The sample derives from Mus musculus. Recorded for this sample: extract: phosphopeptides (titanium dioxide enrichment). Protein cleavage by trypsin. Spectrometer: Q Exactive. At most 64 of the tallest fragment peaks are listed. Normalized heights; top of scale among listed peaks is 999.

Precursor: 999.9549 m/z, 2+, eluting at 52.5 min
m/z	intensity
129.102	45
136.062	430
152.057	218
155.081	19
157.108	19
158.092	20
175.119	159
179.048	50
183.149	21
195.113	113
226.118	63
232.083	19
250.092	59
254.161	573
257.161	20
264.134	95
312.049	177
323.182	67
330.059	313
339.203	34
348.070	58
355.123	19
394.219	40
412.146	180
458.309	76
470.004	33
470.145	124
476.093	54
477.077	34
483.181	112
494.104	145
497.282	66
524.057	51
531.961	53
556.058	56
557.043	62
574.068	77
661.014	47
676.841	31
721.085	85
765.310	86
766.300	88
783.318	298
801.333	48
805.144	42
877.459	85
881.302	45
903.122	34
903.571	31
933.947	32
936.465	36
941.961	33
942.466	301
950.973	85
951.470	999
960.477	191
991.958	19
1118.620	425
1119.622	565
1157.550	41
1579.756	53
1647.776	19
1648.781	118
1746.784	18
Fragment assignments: 175.119: y1 +R; 458.309: y4 +AIV; 1118.620: y10; 254.161: b2 +RP; 881.302: b7; 157.108: y1-18; 158.092: y1-17; 257.161: y2-17; 1647.776: y15-98; 323.182: b3-98; 394.219: b4-98; 783.318: b7-98; 950.973: parent-98^2; 1119.622: y10+i
Peptide matches:
1. RPS(ph)ANC(cam)DPYAVTEAIVR (confidence 0.90)
Modifications: phosphorylation on S3 and carbamidomethylation on C6 | Elemental formula: C81H132N25O30PS | Mass error: -3.9 ppm | Explained intensity: 32% | Backbone bonds with an ion: 4 of 16 | Neutral mass: 1997.895 Da | Order not shown by the fragments: R1-P2, S3-D7, P8-E13, A14-V16